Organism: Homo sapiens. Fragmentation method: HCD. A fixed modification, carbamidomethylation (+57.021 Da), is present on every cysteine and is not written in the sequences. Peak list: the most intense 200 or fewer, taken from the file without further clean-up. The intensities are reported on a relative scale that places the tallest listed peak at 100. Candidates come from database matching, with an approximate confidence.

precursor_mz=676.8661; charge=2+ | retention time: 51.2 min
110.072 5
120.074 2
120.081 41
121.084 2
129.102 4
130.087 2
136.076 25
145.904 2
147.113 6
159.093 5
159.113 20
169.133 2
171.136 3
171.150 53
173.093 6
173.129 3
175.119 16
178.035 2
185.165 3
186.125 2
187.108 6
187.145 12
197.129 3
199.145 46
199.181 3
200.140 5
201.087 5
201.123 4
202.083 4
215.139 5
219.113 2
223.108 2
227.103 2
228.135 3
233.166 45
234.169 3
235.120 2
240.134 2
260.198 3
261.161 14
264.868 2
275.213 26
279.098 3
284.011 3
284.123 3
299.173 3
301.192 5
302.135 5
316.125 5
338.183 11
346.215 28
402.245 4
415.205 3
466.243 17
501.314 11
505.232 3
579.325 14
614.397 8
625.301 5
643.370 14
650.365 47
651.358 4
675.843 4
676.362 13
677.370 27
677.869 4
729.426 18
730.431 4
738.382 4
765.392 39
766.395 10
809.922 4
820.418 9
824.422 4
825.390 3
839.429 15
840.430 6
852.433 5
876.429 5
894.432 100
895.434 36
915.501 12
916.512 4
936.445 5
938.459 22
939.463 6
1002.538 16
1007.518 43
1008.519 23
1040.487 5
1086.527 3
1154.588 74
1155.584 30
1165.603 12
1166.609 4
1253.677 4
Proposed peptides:
- VVFIEDAIQYR (99%)
Elemental formula: C63H97N15O18
Mass error: +3.0 ppm
Intensity explained: 62%
Backbone bonds with an ion: 9 of 10
Protein: Two pore channel protein 2 (TPCN2, Q8NHX9)
Protein's organism: Homo sapiens
Neutral mass: 1351.718 Da
Labelled peaks:
175.119,y1+ +R
338.183,y2+ +Y
466.243,y3+ +Q
579.325,y4+ +I
650.365,y5+ +A
765.392,y6+ +D
894.432,y7+ +E
1007.518,y8+ +I
1154.588,y9+ +F
199.145,b2+ +VV
346.215,b3+ +F
876.429,y7-H2O+
171.150,a2+
233.166,internal FI-CO
261.161,internal FI
505.232,internal FIED
120.081,immonium F
136.076,immonium Y
121.084,immonium F iso1
234.169,internal FI-CO iso1
766.395,y6+ iso1
895.434,y7+ iso1
1008.519,y8+ iso1
1155.584,y9+ iso1